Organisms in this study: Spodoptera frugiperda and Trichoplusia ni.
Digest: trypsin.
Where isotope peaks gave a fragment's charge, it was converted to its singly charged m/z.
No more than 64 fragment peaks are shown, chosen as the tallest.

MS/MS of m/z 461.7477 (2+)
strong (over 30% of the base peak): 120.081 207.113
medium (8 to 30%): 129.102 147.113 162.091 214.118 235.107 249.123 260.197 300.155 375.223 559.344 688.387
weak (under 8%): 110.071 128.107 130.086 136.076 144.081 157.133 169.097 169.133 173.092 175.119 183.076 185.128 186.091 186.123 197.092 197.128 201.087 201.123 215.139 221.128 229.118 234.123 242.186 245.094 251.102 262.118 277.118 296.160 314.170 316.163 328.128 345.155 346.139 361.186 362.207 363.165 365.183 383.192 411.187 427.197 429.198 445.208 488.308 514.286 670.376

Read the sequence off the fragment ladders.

The precursor sits at m/z 461.7477 with charge 2+, so the neutral mass is 921.481 Da.

From a start of water plus a proton (19.018), the y ions read from the C-terminal end:
y1 147.113: +128.095 = K
y2 260.197: +113.084 = L/I
y3 375.223: +115.026 = D
y4 488.308: +113.085 = L/I
y5 559.344: +71.036 = A
y6 688.387: +129.043 = E
Last y ion to MH+: 234.10 = a gap consistent with A + Y, or F + S, or H + P

What the steps support is {234.10}EALDLK; they leave the rest open. Leu and Ile weigh the same, so both are written L.

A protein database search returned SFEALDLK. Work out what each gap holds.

Gap 234.10 -> SF (234.100)
Calculated mass 921.481 Da; observed 921.481 Da.

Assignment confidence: confident
Annotated peaks:
F immonium	120.08
y1-H2O	129.10
y1-NH3	130.09
y1	147.11
int(AL-CO)	157.13
int(EA-CO)	173.09
int(EA-H2O)	183.08
int(AL)	185.13
int(EA)	201.09
int(LD-CO)	201.12
a2	207.11
int(LD)	229.12
b2	235.11
y2-H2O	242.19
int(FE-CO)	249.12
y2	260.20
int(FE)	277.12
int(EAL-H2O)	296.16
int(ALD)	300.16
int(EAL)	314.17
b3-H2O	346.14
y3	375.22
int(EALD)	429.20
y4	488.31
y5	559.34
y6-H2O	670.38
y6	688.39